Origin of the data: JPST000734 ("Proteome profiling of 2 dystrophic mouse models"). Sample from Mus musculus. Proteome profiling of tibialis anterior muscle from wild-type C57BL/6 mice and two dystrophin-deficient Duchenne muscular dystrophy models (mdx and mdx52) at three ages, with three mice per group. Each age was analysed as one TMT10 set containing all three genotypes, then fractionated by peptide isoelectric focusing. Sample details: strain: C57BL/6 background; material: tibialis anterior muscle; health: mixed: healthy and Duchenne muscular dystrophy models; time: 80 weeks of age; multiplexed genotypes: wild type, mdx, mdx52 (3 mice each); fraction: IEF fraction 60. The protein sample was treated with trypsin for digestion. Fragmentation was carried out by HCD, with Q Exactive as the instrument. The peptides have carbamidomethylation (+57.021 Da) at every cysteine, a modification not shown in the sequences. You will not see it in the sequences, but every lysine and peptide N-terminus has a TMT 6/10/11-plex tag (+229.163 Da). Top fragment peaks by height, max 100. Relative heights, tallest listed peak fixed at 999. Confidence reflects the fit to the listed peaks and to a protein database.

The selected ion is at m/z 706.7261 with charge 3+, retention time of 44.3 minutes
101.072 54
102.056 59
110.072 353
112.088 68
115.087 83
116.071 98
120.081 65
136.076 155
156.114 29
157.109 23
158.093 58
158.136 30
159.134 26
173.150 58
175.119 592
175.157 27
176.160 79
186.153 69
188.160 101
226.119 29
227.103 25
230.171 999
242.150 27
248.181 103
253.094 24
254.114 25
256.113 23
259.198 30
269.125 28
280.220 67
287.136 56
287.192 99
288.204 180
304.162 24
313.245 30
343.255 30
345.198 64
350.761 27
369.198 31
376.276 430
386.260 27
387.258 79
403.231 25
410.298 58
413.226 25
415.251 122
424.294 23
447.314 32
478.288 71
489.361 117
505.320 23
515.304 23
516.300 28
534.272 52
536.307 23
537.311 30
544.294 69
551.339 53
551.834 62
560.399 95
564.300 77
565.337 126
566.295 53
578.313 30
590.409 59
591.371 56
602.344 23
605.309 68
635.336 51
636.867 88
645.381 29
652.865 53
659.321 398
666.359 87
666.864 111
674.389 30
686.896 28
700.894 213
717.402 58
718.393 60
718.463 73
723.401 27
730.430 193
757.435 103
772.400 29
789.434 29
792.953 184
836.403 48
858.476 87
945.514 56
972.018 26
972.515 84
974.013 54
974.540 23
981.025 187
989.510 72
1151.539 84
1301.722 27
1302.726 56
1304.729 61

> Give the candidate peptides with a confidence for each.
1. GQEDLKE(me)QLAMVER: 0.90

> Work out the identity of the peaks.
230.171 tag ion, 175.119 y1, 659.321 b4, 700.894 b8 2+, 730.430 y10 2+, 792.953 b10 2+, 565.337 b6 2+, 415.251 b2, 757.435 b9 2+, 287.192 b1, 636.867 b7 2+, 858.476 b11 2+, 387.258 a2, 989.510 y8, 544.294 b3, 112.088 imm R-NH3, 605.309 y5, 718.393 y6, 102.056 imm E, 158.093 y1-NH3, 287.136 y2-NH3, 101.072 imm Q, 534.272 y4, 259.198 a1, 772.400 b5, 516.300 a3, 403.231 y3, 304.162 y2, 157.109 y1-H2O

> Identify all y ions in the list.
y1, y2, y3, y4, y5, y6, y8 and y10.